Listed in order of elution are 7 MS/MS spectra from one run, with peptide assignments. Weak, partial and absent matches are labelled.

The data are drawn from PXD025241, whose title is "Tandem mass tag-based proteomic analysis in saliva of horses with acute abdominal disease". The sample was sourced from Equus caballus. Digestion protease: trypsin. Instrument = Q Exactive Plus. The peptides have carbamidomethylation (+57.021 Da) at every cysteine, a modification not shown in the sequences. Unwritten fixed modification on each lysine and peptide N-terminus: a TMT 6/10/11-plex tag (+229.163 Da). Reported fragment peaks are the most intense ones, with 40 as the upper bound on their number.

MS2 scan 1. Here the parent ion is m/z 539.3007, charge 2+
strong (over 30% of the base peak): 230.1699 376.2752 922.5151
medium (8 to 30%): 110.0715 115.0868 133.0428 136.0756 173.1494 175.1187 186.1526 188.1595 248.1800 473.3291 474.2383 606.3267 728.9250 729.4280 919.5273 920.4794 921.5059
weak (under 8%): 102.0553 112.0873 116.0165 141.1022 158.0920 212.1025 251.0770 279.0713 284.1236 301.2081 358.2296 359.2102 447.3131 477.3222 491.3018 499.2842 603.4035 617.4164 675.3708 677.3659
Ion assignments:
175.1187: y1 +R
301.2081: b1 +A
675.3708: b4 +LTC
158.0920: y1-NH3
102.0553: Imm-E
112.0873: Imm-R-NH3
133.0428: Imm-C(cam)
230.1699: whole tag
Proposed peptide: ALTCVER
Estimated confidence: low
Runners-up: none in contention

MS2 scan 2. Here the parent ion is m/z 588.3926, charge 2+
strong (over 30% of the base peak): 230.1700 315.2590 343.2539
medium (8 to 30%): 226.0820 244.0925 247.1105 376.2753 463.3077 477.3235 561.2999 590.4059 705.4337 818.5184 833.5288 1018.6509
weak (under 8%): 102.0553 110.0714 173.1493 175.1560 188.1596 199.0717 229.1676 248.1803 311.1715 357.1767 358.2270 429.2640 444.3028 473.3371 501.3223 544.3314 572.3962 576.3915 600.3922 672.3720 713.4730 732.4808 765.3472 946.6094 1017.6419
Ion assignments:
376.2753: y1 +K
463.3077: y2 +S
576.3915: y3 +L
732.4808: y5 +GV
833.5288: y6 +T
343.2539: b1 +L
444.3028: b2 +T
501.3223: b3 +G
600.3922: b4 +V
713.4730: b5 +L
358.2270: y5-NH3²⁺
315.2590: a1
572.3962: a4
230.1700: whole tag
Proposed peptide: LTGVLSK
Estimated confidence: high
Runners-up: none in contention

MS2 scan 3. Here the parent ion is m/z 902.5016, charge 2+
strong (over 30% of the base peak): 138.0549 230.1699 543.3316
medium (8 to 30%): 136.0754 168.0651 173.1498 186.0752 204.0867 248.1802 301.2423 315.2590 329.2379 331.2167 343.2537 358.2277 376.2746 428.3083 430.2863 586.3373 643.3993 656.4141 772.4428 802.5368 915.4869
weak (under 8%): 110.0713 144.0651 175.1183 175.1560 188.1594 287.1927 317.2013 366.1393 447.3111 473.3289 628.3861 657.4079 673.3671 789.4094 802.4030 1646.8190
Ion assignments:
376.2746: y1 +K
447.3111: y2 +A
343.2537: b1 +I
586.3373: b3 +QD
673.3671: b4 +S
802.4030: b5 +E
915.4869: b6 +I
430.2863: y2-NH3
315.2590: a1
230.1699: whole tag
Proposed peptide: IQDSEIWQQAK
Estimated confidence: high
Runners-up: none in contention

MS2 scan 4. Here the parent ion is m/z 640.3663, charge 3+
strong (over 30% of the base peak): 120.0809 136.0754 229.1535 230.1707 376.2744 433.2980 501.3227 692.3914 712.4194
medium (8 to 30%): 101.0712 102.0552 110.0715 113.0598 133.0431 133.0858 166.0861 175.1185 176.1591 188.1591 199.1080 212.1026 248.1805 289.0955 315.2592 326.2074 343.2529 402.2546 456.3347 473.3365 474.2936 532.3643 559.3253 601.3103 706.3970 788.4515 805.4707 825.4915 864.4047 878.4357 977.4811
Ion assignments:
376.2744: y1 +K
433.2980: y2 +G
532.3643: y3 +V
692.3914: y4 +C
805.4707: y5 +L
402.2546: b2 +TA
501.3227: b3 +V
712.4194: b5 +PN
825.4915: b6 +L
788.4515: y5-NH3
473.3365: a3
101.0712: Imm-Q
133.0431: Imm-C(cam)
230.1707: whole tag
Proposed peptide: TAVPNLCQLCVGK as its M+1 isotope
Estimated confidence: fairly high
Runners-up: none in contention

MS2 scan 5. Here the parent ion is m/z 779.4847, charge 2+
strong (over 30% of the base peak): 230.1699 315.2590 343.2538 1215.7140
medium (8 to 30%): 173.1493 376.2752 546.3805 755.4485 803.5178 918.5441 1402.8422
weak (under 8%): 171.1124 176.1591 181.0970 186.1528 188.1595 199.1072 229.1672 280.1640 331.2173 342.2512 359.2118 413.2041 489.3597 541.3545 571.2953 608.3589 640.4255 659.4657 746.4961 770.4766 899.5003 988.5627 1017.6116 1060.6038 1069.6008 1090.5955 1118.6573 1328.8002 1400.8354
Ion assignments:
376.2752: y1 +K
489.3597: y2 +L
546.3805: y3 +G
659.4657: y4 +L
746.4961: y5 +S
803.5178: y6 +G
918.5441: y7 +D
1017.6116: y8 +V
1118.6573: y9 +T
1215.7140: y10 +P
608.3589: y10²⁺
343.2538: b1 +L
541.3545: b3 +PT
640.4255: b4 +V
755.4485: b5 +D
899.5003: b7 +GS
1069.6008: b9 +LG
315.2590: a1
770.4766: precursor-H2O²⁺
171.1124: int. LG
181.0970: int. PT-H2O
199.1072: int. PT
413.2041: int. PTVD
230.1699: whole tag
Proposed peptide: LPTVDGSLGLK
Estimated confidence: high
Runners-up: none in contention

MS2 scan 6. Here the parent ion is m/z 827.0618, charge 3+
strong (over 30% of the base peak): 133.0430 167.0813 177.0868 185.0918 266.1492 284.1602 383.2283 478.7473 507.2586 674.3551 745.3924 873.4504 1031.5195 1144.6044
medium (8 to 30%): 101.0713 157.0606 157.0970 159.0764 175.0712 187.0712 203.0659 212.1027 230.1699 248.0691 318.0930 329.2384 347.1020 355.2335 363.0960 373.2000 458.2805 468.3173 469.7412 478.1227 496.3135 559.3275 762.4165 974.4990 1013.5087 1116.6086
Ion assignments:
177.0868: y2 +SA
329.2384: b1 +V
458.2805: b2 +E
559.3275: b3 +T
674.3551: b4 +D
745.3924: b5 +A
873.4504: b6 +Q
974.4990: b7 +T
1031.5195: b8 +G
1144.6044: b9 +L
159.0764: y2-H2O
1013.5087: b8-H2O
1116.6086: a9
157.0970: int. PS-CO
167.0813: int. PS-H2O
175.0712: int. SD-CO
185.0918: int. PS
187.0712: int. DA
203.0659: int. SD
248.0691: int. CS
266.1492: int. PSV-H2O
284.1602: int. PSV
318.0930: int. SDD
347.1020: int. GEC
363.0960: int. CSD
383.2283: int. PSVV
478.1227: int. CSDD
496.3135: int. PSVVL
101.0713: Imm-Q
133.0430: Imm-C(cam)
230.1699: whole tag
Proposed peptide: VETDAQTGLPSVVLGECSDDSA
Estimated confidence: fairly high
Runners-up: none in contention

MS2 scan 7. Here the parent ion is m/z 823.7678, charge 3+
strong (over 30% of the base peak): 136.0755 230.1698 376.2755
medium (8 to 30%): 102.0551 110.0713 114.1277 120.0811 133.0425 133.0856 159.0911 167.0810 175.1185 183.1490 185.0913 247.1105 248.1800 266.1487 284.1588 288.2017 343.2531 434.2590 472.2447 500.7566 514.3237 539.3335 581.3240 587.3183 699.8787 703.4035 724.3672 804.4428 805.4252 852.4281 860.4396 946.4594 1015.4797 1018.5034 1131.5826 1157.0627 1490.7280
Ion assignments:
175.1185: y1 +R
288.2017: y2 +L
703.4035: y6
804.4428: y7 +T
1018.5034: y17²⁺
724.3672: b4
852.4281: b5 +Q
1015.4797: b6 +Y
102.0551: Imm-E
136.0755: Imm-Y
230.1698: whole tag
Proposed peptide: TTYEQYLGSEYVTSITNLR as its M+2 isotope
Estimated confidence: medium
Runners-up: none in contention